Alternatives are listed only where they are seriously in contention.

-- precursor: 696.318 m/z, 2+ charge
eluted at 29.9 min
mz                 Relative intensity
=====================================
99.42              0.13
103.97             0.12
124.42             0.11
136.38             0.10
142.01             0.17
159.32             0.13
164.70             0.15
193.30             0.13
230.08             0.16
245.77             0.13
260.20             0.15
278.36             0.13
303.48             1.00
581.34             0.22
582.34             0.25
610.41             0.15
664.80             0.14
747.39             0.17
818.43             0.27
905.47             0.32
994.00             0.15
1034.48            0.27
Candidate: NDQESAEASAELK
Estimated confidence: confident, 99%
Backbone bonds with an ion: 6 of 12; Measured neutral mass: 1390.621 Da
Fragment matches:
b2 230.08
y2 260.20
y7 747.39
y8 818.43
y9 905.47
y10 1034.48

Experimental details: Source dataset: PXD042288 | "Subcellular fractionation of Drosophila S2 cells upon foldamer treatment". organism=Drosophila melanogaster. The sample: material: cultured cells; medium: Schneider's Drosophila medium; time: 48 h. Enzyme used for proteolysis: trypsin. Instrument: Q Exactive HF (fragmentation by HCD).